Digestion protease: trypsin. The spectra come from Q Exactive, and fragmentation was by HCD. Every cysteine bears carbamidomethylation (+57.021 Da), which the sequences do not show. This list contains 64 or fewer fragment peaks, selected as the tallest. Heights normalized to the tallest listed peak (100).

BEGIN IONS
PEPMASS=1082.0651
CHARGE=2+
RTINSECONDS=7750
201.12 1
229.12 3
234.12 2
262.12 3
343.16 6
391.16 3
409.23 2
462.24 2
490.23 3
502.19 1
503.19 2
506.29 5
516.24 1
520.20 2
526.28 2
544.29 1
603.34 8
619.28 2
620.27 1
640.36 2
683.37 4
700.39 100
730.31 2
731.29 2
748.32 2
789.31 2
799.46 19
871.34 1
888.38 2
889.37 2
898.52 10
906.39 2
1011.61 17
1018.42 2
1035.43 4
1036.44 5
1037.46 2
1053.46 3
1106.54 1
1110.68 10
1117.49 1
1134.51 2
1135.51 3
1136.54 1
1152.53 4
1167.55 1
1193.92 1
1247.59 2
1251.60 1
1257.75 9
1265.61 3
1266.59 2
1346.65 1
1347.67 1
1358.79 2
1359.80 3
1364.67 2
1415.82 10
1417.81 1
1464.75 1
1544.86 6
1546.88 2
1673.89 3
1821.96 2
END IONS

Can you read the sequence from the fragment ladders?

Precursor (2+) at m/z 1082.0651: neutral mass 2162.116 Da.

Stepping through the y ions from the C-terminus, beginning from water plus a proton (19.018):
y(n) 409.23: +390.21 = a gap, left open
y(n) 506.29: +97.06 = P
y(n) 603.34: +97.05 = P
y(n) 700.39: +97.05 = P
y(n) 799.46: +99.07 = V
y(n) 898.52: +99.06 = V
y(n) 1011.61: +113.09 = L/I
y(n) 1110.68: +99.07 = V
y(n) 1257.75: +147.07 = F
y(n) 1358.79: +101.04 = T
y(n) 1415.82: +57.03 = G
y(n) 1544.86: +129.04 = E
y(n) 1673.89: +129.03 = E
Delta (MH+ - last y): 489.23 = a gap, left open

For the b series, read from the N-terminus and start from a proton (1.007):
b2 229.12: +228.11 = maybe D + L/I, or E + V, or M + P; order not shown
b3 343.16: +114.04 = N
b4 490.23: +147.07 = F
b5 619.28: +129.05 = E
b6 748.32: +129.04 = E
b8 906.39: +158.07 = maybe A + S, or G + T; order not shown
b9 1053.46: +147.07 = F
b10 1152.53: +99.07 = V
b11 1265.61: +113.08 = L/I
b12 1364.67: +99.06 = V

These steps get as far as <228.11>NFEEGTFVLVVPPP<390.21>, leaving the gaps open. Read L as L or I.

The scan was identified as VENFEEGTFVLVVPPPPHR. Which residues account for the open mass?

228.11 Da is VE, whose residues add up to 228.111.
390.21 Da is PHR, whose residues add up to 390.213.
The peptide's calculated mass is 2162.116 Da.

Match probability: 0.99
Interpreted peaks: a2 201.12, b2 229.12, int NF-CO 234.12, int NF 262.12, b3 343.16, int ENF 391.16, y3 409.23, a4 462.24, b4 490.23, y4 506.29, int ENFE 520.20, int PPPPH 526.28, y5 603.34, b5 619.28, y6-NH3 683.37, y6 700.39, b6-H2O 730.31, b6-NH3 731.29, b6 748.32, y7 799.46, b8-H2O 888.38, b8-H2O+i 889.37, y8 898.52, b8 906.39, y9 1011.61, b9-H2O 1035.43, b9-NH3 1036.44, b9 1053.46, y10 1110.68, b10-H2O 1134.51, b10-NH3 1135.51, b10 1152.53, b11-H2O 1247.59, y11 1257.75, b11 1265.61, y12 1358.79, y12+i 1359.80, b12 1364.67, y13 1415.82, y14 1544.86, y15 1673.89